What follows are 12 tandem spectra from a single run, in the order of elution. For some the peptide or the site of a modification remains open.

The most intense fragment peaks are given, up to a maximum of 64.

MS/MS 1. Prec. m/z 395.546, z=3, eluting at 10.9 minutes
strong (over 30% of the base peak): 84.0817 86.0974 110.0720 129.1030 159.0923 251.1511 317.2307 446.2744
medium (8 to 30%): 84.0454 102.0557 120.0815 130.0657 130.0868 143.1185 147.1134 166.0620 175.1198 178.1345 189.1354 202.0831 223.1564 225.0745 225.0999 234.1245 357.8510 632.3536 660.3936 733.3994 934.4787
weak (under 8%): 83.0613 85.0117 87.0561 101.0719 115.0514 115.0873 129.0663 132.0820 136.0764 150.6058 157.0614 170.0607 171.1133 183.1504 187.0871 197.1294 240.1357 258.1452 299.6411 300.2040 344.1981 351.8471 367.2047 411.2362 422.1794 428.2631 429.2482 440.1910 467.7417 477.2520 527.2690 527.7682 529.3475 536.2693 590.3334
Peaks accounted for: 84.0454 = imm E-H2O, 86.0974 = imm L/I, 87.0561 = imm N, 102.0557 = imm E, 110.0720 = imm H, 150.6058 = y2-NH3++, 159.0923 = imm W, 175.1198 = y1, 202.0831 = int. SN, 223.1564 = a2, 225.0999 = int. HS, 251.1511 = b2, 300.2040 = y2-NH3, 317.2307 = y2, 357.8510 = y8+++, 367.2047 = y5++, 428.2631 = y3-H2O, 429.2482 = y3-NH3, 440.1910 = int. HSNT, 446.2744 = y3, 467.7417 = y7++, 527.2690 = y8-H2O++, 527.7682 = y8-H2O++ M+1, 536.2693 = y8++, 632.3536 = y4, 733.3994 = y5, 934.4787 = y7
Plausible peptides: {"LHSNTWEK(me)R": "55%", "LHSNTWEKR(me)": "35%"}
The peaks do not settle the modification site.

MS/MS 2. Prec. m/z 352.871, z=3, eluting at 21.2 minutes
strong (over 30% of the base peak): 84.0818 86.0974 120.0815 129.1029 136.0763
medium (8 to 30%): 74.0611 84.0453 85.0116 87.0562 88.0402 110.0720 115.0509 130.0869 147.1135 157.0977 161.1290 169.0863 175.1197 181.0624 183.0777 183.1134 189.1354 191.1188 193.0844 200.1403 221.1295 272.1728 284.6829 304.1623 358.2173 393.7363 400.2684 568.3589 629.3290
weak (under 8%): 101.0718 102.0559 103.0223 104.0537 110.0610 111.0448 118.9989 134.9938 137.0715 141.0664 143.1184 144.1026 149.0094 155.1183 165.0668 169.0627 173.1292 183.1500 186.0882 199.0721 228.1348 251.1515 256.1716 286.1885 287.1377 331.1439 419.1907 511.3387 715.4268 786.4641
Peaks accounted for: 87.0562 = a2, 115.0509 = b2, 120.0815 = imm F, 175.1197 = y1, 228.1348 = int. GVA, 256.1716 = y4++, 272.1728 = y2, 284.6829 = y5++, 358.2173 = y6++, 393.7363 = y7++, 511.3387 = y4, 568.3589 = y5, 715.4268 = y6, 786.4641 = y7
Plausible peptides: {"GGGVAFGPK(me)PR": "55%", "GGGVAFGPKPR(me)": "15%"}
The peaks do not settle the modification site.

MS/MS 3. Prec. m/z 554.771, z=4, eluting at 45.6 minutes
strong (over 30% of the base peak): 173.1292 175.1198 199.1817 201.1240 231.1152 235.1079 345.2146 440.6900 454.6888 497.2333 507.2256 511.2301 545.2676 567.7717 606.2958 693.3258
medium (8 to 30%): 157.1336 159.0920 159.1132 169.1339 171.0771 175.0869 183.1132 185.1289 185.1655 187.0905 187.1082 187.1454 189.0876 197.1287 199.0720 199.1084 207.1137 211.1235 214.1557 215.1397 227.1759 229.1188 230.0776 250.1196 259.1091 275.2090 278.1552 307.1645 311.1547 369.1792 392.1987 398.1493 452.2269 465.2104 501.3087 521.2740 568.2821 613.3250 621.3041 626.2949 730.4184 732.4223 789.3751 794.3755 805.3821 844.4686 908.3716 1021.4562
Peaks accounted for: 173.1292 = a2, 183.1132 = b2-H2O, 201.1240 = b2, 250.1196 = b7+++, 278.1552 = y2, 369.1792 = b4-H2O, 392.1987 = y3, 454.6888 = b8++, 507.2256 = y4, 511.2301 = b9++, 567.7717 = b10++, 606.2958 = y5, 693.3258 = y6, 794.3755 = y7, 805.3821 = b15++, 908.3716 = b8, 1021.4562 = b9
Plausible peptides: {"ISEGSHHC(cam)IILSSTSVDNMK isolated at M+1": "99%"}

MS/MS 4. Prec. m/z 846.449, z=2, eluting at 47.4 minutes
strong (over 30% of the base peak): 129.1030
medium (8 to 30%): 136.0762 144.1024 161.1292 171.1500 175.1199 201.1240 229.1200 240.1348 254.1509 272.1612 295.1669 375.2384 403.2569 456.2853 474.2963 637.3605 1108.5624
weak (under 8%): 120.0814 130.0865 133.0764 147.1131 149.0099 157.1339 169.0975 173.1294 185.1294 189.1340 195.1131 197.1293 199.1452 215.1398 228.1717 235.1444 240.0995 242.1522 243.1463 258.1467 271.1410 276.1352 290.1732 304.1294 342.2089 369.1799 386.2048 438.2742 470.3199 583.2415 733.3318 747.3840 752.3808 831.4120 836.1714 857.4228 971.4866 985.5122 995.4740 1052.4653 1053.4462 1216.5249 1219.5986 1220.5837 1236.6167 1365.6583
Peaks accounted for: 129.1030 = y1-H2O, 130.0865 = y1-NH3, 136.0762 = imm Y, 147.1131 = y1, 171.1500 = a2, 199.1452 = b2, 272.1612 = y2-H2O, 290.1732 = y2, 386.2048 = int. KEQ, 403.2569 = y3, 438.2742 = b4-H2O, 456.2853 = b4, 474.2963 = y4, 637.3605 = y5, 747.3840 = y12++, 752.3808 = y6, 995.4740 = y8, 1108.5624 = y9, 1219.5986 = y10-NH3, 1236.6167 = y10, 1365.6583 = y11
Plausible peptides: {"VVKEQLENDYALE(me)K": "90%"}
Protein: Bacterioferritin (bfr, Q1Q5F8) | Protein positions: 81-94

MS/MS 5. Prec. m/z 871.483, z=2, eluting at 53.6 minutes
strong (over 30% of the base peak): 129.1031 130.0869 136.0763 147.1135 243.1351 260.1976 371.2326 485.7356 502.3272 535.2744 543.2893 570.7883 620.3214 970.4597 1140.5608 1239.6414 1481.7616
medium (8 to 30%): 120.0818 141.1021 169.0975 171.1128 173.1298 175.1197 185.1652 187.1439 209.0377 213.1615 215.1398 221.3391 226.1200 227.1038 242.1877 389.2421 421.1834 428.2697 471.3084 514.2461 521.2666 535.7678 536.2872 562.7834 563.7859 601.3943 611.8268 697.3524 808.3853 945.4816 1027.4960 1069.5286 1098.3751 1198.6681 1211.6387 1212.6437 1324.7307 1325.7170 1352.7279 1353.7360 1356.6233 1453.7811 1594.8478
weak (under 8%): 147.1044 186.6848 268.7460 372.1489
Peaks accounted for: 129.1031 = y1-H2O, 130.0869 = y1-NH3, 147.1135 = y1, 171.1128 = int. VA, 185.1652 = int. VI-CO, 187.1439 = a2, 213.1615 = int. VI, 215.1398 = b2, 226.1200 = int. PQ, 242.1877 = y2-H2O, 243.1351 = int. IE, 260.1976 = y2, 371.2326 = y3-H2O, 389.2421 = y3, 428.2697 = b4, 485.7356 = b9++, 502.3272 = y4, 535.2744 = b10++, 543.2893 = b5, 570.7883 = b11++, 601.3943 = y5, 620.3214 = b12++, 970.4597 = b9, 1069.5286 = b10, 1140.5608 = b11, 1198.6681 = y11, 1211.6387 = a12, 1212.6437 = a12 M+1, 1239.6414 = b12, 1324.7307 = a13, 1352.7279 = b13, 1353.7360 = b13 M+1, 1481.7616 = b14, 1594.8478 = b15
Plausible peptides: {"ITGRDPQSDVAVIEIK isolated at M+1": "99%"}
Protein: Similar to serine proteinase HtrA/DegQ/DegS family (htrA, Q1Q415) | Protein positions: 161-176

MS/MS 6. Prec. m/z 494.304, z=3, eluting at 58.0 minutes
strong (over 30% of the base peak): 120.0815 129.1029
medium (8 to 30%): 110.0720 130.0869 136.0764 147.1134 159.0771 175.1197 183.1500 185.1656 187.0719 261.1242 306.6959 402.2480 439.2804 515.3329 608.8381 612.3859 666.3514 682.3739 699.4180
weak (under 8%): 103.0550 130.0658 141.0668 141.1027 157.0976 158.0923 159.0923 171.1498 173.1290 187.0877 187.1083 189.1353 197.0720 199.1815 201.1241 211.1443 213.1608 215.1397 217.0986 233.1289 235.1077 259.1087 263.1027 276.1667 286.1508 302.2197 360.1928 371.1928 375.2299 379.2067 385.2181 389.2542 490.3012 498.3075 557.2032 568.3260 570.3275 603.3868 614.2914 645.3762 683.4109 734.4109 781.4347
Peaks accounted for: 189.1353 = y1, 286.1508 = y2-NH3, 306.6959 = y5++, 385.2181 = y3-NH3, 402.2480 = y3, 498.3075 = y4-NH3, 515.3329 = y4, 570.3275 = b5, 612.3859 = y5, 683.4109 = b6, 699.4180 = y6
Plausible peptides: {"AKIEQLVSPIVNR(me)": "70%"}

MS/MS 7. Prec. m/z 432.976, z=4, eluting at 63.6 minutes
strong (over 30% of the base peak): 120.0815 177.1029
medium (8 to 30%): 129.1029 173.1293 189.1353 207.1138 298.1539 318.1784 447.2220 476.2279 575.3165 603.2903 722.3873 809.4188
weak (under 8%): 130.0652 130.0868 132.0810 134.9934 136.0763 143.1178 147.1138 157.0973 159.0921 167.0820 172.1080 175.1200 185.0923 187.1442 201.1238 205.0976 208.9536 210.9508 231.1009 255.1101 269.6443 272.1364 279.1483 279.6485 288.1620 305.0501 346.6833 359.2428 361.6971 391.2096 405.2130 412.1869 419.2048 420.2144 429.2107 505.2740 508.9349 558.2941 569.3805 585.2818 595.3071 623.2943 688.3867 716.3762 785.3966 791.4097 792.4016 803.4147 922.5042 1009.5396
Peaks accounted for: 120.0815 = imm F, 157.0973 = int. PS-CO, 167.0820 = int. PS-H2O, 173.1293 = int. SI-CO, 175.1200 = y1, 177.1029 = a2, 185.0923 = int. PS, 201.1238 = int. SI, 205.0976 = b2, 272.1364 = int. DR, 279.6485 = y4-NH3++, 288.1620 = y4++, 318.1784 = y2, 361.6971 = y5++, 405.2130 = y6++, 419.2048 = int. FDR, 429.2107 = y3-H2O, 447.2220 = y3, 476.2279 = b4, 505.2740 = y8++, 508.9349 = y12+++, 558.2941 = y4-NH3, 575.3165 = y4, 623.2943 = b5, 722.3873 = y5, 791.4097 = y6-H2O, 809.4188 = y6, 922.5042 = y7, 1009.5396 = y8
Plausible peptides: {"GFDRFPSISFKEE(me)R": "45%", "GFDRFPSISFKEER(me)": "40%"}
The peaks do not settle the modification site.
Protein: Similar to second small heat shock protein (Hsp2, Q1Q6Q3) | Protein positions: 42-55

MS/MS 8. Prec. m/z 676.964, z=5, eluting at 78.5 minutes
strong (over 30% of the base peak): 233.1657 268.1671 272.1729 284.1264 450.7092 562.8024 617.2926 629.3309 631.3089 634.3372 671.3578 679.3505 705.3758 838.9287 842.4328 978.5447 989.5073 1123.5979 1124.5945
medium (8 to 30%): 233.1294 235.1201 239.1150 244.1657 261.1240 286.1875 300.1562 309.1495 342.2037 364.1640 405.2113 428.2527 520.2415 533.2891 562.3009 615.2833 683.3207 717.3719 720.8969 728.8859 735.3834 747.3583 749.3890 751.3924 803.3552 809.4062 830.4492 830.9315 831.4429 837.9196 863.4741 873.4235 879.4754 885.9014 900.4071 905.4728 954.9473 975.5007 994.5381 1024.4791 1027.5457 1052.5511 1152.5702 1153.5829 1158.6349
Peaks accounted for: 428.2527 = b4, 533.2891 = y4, 634.3372 = y5, 705.3758 = y6, 809.4062 = y21+++, 842.4328 = y7, 873.4235 = y15++, 954.9473 = y16++, 989.5073 = y8, 1152.5702 = y9, 1153.5829 = y9 M+1
Plausible peptides: {"LAKDIATIKPVAIHYGEGVNHYFHATLMNR isolated at M+1": "90%"}
Protein: Nitrite oxidoreductase subunit A (narG, Q1PZD8) | Protein positions: 511-540

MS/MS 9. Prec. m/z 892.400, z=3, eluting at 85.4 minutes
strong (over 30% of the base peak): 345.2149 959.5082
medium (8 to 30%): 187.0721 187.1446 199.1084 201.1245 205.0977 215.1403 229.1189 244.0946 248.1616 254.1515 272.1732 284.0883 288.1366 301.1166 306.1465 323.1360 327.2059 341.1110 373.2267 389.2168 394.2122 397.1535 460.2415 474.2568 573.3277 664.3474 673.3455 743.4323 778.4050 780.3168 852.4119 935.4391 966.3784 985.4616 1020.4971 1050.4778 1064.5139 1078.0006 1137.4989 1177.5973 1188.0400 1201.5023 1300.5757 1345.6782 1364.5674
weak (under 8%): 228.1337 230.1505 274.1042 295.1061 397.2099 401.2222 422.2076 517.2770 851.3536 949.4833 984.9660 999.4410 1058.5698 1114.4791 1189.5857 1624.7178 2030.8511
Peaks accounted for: 187.0721 = int. EG, 199.1084 = int. PT, 201.1245 = int. ID-CO, 229.1189 = int. ID, 230.1505 = y2-H2O, 244.0946 = int. NE, 248.1616 = y2, 274.1042 = int. SEG, 284.0883 = b3-NH3, 301.1166 = b3, 327.2059 = y3-H2O, 341.1110 = b4-NH3, 345.2149 = y3, 460.2415 = y4, 573.3277 = y5, 743.4323 = y7, 959.5082 = y9, 984.9660 = y18++, 985.4616 = y18++ M+1, 1058.5698 = y10, 1078.0006 = y20++, 1188.0400 = y22++, 1300.5757 = y24-H2O++
Plausible peptides: {"GNEGYDAGANRYCDMVSEGIIDPTK": "90%"}
Protein: Chaperonin GroEL (groEL, Q1PXW0) | Protein positions: 515-539

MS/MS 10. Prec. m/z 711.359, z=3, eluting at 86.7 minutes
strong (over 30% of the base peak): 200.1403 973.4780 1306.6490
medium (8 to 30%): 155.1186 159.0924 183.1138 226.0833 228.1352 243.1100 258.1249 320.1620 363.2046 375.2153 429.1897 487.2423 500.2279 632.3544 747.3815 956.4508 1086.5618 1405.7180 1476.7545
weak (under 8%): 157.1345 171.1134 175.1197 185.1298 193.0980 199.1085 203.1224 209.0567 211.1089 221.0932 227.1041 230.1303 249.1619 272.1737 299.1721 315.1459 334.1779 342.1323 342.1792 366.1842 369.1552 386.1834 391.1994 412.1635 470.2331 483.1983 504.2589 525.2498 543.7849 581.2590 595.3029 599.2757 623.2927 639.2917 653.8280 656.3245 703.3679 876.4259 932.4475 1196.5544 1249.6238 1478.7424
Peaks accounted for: 159.0924 = imm W, 171.1134 = int. AV, 175.1197 = y1, 193.0980 = int. GY-CO, 199.1085 = int. PE-CO, 200.1403 = a2, 211.1089 = b2-NH3, 221.0932 = int. GY, 227.1041 = int. PE, 228.1352 = b2, 230.1303 = int. WA-CO, 243.1100 = int. NQ, 258.1249 = int. WA, 315.1459 = int. QW, 320.1620 = int. VGY, 334.1779 = int. GYI, 342.1323 = int. PED, 342.1792 = b3, 386.1834 = int. QWA, 391.1994 = int. AVGY, 429.1897 = int. NQW, 470.2331 = b4, 487.2423 = y7++, 500.2279 = int. NQWA, 504.2589 = y3, 543.7849 = y8++, 632.3544 = y4, 639.2917 = b5-NH3, 653.8280 = y10++, 656.3245 = b5, 703.3679 = y11++, 747.3815 = y5, 876.4259 = y6, 956.4508 = y7-NH3, 973.4780 = y7, 1086.5618 = y8, 1249.6238 = y9, 1306.6490 = y10, 1405.7180 = y11, 1476.7545 = y12
Plausible peptides: {"NINQWAVGYIPEDKE(me)WR": "55%", "NINQWAVGYIPEDKEWR(me)": "30%"}
The peaks do not settle the modification site.

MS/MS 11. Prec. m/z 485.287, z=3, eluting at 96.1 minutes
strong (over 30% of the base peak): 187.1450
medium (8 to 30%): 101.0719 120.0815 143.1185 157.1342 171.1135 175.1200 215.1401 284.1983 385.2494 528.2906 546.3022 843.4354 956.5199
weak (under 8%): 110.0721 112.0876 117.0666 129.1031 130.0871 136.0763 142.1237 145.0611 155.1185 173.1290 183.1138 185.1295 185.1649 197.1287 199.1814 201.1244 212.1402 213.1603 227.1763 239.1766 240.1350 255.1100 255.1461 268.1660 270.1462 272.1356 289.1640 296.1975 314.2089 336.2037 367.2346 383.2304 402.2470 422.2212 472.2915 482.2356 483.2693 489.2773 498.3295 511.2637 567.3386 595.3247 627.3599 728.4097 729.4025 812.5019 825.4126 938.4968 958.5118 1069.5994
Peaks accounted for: 112.0876 = imm R-NH3, 143.1185 = int. VA-CO, 155.1185 = int. S(-h2o)I-CO, 157.1342 = int. AI-CO, 171.1135 = int. VA, 173.1290 = int. TV-CO, 175.1200 = y1, 183.1138 = int. S(-h2o)I, 185.1295 = int. AI, 185.1649 = int. LV-CO, 187.1450 = a2, 197.1287 = b2-H2O, 199.1814 = int. IL-CO, 201.1244 = int. TV, 213.1603 = int. LV, 215.1401 = b2, 227.1763 = int. IL, 240.1350 = int. GS(-h2o)I, 272.1356 = y2-NH3, 284.1983 = int. LVA, 289.1640 = y2, 296.1975 = b3-H2O, 314.2089 = b3, 367.2346 = b4-H2O, 385.2494 = b4, 402.2470 = y3, 422.2212 = y8++, 498.3295 = b5, 511.2637 = y5-NH3, 528.2906 = y5, 627.3599 = y6, 728.4097 = y7, 843.4354 = y8, 956.5199 = y9, 1069.5994 = y10
Plausible peptides: {"TLVAILDTVGS(-h2o)INR": "65%", "TLVAILDT(-h2o)VGSINR": "5%", "TLVAILD(-h2o)TVGSINR": "5%"}
The peaks do not settle the modification site.

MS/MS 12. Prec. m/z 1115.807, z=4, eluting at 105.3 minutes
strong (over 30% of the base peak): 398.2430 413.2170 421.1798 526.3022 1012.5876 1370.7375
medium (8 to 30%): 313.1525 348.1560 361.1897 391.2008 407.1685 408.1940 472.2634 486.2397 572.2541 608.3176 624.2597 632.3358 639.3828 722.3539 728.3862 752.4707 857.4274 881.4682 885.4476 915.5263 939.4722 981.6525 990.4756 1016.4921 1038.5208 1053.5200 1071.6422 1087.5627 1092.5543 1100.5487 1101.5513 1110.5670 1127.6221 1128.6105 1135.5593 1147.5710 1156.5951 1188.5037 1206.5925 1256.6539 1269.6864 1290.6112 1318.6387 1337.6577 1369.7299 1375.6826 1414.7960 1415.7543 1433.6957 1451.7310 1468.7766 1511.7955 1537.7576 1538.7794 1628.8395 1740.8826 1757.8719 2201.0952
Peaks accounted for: 313.1525 = int. TNP, 348.1560 = int. SPY, 391.2008 = int. FDK, 408.1940 = int. PYF, 413.2170 = y3, 486.2397 = b4, 526.3022 = y4, 572.2541 = int. PNTMQ, 639.3828 = y5, 722.3539 = int. PYFVTN, 752.4707 = y6, 857.4274 = b7-NH3, 915.5263 = y7, 1012.5876 = y8, 1100.5487 = y18++, 1110.5670 = y9-NH3, 1127.6221 = y9, 1156.5951 = b10-H2O, 1256.6539 = y10, 1337.6577 = b11, 1369.7299 = y11, 1370.7375 = y11 M+1, 1433.6957 = b12-NH3, 1537.7576 = b13, 1628.8395 = y13
Plausible peptides: {"WIEGLQFDKGYLSPYFVTNPNTMQC(cam)VLEDPYLLIHEK isolated at M+2": "70%", "WIEGLQFDKGYLSPYFVTN(deam)PNTMQC(cam)VLEDPYLLIHEK isolated at M+1": "15%"}
The extra dalton could be deamidation or an isotope peak.

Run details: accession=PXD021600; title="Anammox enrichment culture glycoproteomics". The study's record names Candidatus Kuenenia stuttgartensis and Candidatus Brocadia sapporoensis. Conditions of this sample: material: enrichment culture biomass. Digestion was done with trypsin. Spectra from Q Exactive, fragmentation method HCD.